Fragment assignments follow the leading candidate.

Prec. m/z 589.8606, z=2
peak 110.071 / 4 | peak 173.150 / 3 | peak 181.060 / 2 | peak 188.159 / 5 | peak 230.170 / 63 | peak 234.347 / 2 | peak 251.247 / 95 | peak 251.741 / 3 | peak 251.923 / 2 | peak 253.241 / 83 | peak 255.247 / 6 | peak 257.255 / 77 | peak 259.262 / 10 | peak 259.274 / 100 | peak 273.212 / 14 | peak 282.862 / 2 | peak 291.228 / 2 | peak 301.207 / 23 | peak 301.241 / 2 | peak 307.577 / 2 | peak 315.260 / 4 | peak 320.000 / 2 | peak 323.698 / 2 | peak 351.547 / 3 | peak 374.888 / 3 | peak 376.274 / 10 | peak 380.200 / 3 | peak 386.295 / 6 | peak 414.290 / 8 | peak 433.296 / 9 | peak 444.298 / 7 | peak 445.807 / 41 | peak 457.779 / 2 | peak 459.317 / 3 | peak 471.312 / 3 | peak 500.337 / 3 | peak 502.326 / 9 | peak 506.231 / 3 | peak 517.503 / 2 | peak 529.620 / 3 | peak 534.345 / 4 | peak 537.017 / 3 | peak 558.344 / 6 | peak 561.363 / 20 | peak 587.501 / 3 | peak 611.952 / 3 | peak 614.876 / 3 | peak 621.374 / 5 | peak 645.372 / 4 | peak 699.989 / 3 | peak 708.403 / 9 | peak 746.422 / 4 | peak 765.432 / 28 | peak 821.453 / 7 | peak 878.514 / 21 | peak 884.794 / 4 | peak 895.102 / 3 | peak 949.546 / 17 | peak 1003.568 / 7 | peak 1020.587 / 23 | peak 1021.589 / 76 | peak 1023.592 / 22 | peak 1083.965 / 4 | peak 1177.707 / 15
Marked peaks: whole tag at 230.170 | a1 at 273.212 | b1 at 301.207 | y1 at 376.274 | a2 at 386.295 | b2 at 414.290 | y2 at 433.296 | b3 at 471.312 | y3 at 534.345 | b4 at 558.344 | y4 at 621.374 | b5 at 645.372 | y5 at 708.403 | b6 at 746.422 | y6 at 765.432 | y7 at 878.514
Possible sequences:
1) [+229.1629]-AIGSSTGK[+229.1629]	0.99
Mods: a TMT 6/10/11-plex tag on the N-terminus and a TMT 6/10/11-plex tag on K8
Molecular formula: C45[13C]8H93N11[15N]2O16
Calculated monoisotopic mass: 1177.7072 Da
Bonds covered: 7 of 7
Order taken from the database: none

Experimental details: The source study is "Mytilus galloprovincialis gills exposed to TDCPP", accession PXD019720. The sample analysed here came from Mytilus galloprovincialis. Sample details: run type: fraction series; material: gills; mixed conditions: control, solvent control (acetone) and TDCPP 10 µg/L at 7 and 28 days; extract: high pH reversed-phase peptide fraction; fraction: fraction 6. Proteolysis: trypsin. Instrument used: LTQ Orbitrap Elite.